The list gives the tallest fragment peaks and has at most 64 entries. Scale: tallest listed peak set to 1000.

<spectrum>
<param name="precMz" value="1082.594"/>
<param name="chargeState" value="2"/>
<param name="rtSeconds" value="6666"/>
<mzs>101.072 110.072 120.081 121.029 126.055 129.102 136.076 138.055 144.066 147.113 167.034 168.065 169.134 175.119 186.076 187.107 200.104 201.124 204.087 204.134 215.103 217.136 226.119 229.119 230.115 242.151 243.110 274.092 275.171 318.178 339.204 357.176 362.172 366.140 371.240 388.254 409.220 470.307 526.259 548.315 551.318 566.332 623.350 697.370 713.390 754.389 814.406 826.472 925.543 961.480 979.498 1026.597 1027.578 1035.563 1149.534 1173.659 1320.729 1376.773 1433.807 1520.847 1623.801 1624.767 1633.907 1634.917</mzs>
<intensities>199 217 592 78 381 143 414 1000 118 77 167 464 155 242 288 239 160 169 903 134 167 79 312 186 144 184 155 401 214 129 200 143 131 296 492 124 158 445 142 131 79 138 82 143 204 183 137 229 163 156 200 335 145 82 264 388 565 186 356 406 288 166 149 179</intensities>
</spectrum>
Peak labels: 120.081 [Imm-F], 1320.729 [y11], 371.240 [y3], 470.307 [y4], 1520.847 [y13], 1173.659 [y10], 1433.807 [y12], 1026.597 [y9], 175.119 [y1], 187.107 [b2], 826.472 [y7], 713.390 [y6], 101.072 [Imm-Q], 1634.917 [y14 iso1], 925.543 [y8], 1633.907 [y14], 357.176 [internal-LQD]
Putative IDs: {"VSNQTLSLFFTVLQDVPVR picked at isotope +1": "90%"}
Molecular formula: C99H159N25O29
Calculated mass: 2162.1736 Da
Matched intensity: 34%
Bond coverage: 13 of 18
From protein: Alpha-2-macroglobulin (A2M, P01023)
Observed mass: 2163.173 Da (M+1 peak)
Residues whose order the peaks leave open: V1-S2, N3-T5, Q14-D15, P17-V18

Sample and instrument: Species of origin: Homo sapiens. Conditions of this sample: material: cerebrospinal fluid; method: label-free nanoLC-MS/MS, Q Exactive DDA Top12. Tandem mass spectra were obtained by HCD.